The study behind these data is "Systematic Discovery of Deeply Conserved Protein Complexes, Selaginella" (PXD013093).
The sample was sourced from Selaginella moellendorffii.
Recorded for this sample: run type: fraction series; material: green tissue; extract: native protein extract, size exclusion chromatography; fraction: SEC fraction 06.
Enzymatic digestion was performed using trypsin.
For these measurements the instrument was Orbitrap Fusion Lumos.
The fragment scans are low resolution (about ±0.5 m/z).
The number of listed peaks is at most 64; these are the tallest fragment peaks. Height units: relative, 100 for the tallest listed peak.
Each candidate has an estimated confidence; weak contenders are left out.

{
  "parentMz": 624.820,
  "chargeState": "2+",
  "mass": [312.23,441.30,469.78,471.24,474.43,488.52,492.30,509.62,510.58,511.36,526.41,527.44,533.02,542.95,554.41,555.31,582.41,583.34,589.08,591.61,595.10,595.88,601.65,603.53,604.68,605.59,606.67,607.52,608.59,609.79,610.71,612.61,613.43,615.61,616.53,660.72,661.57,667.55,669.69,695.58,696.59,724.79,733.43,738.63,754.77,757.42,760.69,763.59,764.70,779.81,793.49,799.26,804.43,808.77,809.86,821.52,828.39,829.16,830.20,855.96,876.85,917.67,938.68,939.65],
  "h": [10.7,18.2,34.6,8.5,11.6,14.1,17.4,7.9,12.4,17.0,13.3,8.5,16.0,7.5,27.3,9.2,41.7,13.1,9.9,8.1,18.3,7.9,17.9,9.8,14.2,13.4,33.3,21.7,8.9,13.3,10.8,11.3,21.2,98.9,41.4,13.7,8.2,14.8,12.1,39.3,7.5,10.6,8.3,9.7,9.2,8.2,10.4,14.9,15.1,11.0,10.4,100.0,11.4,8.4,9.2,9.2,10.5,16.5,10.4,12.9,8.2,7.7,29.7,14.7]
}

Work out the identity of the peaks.
y4 (511.36), y5 +A (582.41), y6 +I (695.58), b4 (441.30), b5 +I (554.41), b6 +I (667.55), b3 or y2 (312.23), precursor-H2O^2+ (615.61), b5 isotope (555.31), y5 isotope (583.34), y6 isotope (696.59)

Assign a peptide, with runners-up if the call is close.
(-17.03)-QAEEIIAAQHR
Match probability: 98%